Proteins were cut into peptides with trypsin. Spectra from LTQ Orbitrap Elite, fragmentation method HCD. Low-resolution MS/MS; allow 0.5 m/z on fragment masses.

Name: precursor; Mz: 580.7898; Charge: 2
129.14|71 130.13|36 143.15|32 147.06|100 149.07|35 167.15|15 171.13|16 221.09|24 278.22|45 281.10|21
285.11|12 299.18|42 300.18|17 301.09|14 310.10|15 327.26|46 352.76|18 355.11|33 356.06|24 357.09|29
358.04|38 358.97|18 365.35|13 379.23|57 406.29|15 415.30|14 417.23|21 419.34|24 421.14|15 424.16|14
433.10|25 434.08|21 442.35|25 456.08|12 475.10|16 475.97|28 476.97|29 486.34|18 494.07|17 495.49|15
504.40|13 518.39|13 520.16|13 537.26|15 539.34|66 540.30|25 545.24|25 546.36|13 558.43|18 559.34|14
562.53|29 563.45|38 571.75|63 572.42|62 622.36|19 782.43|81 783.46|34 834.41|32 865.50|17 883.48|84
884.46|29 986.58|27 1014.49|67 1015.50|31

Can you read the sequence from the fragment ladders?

The precursor at m/z 580.7898, charge 2+, has a neutral mass of 1159.565 Da.

Reading from the C-terminal end, the y series starts at water plus a proton (19.018):
y1 147.06: +128.04 = K/Q
y2 278.22: +131.16 = M
y3 379.23: +101.01 = T
y5 622.36: +243.13 = possibly D + K/Q, or E + N, or G + W, or R + S
y7 834.41: +212.05 = possibly D + P, or L/I + V
Spacing between the final y ion and MH+: 326.16 = maybe Y + Y

b ladder from the N-terminus, baseline proton = 1.007:
b2 171.13: +170.12 = possibly A + V, or G + L/I
b3 327.26: +156.13 = R
b4 424.16: +96.90 = P
b5 539.34: +115.18 = D
b7 782.43: +243.09 = possibly D + K/Q, or E + N, or G + W, or R + S
b8 883.48: +101.05 = T
b9 1014.49: +131.01 = M
From the last b ion to the whole peptide (MH+, less water): 128.07 = K/Q

Reading, N- to C-terminus: [170.12 Da]RPD[243.09 Da]TM(K/Q) (unresolved stretches are given as masses).

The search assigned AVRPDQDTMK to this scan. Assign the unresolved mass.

- AV: calculated 170.106, observed 170.12
- QD: calculated 243.086, observed 243.09
Its calculated mass is 1159.566 Da, and the precursor gives 1159.565.

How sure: confident
Fragment matches:
y1-H2O	129.14
a2	143.15
y1	147.06
b2	171.13
y2	278.22
a3	299.18
b3	327.26
y3	379.23
b4-H2O	406.29
b4	424.16
b5	539.34
b5 13C	540.30
prec-H2O++	571.75
y5	622.36
b7	782.43
b7 13C	783.46
y7	834.41
b8-H2O	865.50
b8	883.48
b8 13C	884.46
b9	1014.49
b9 13C	1015.50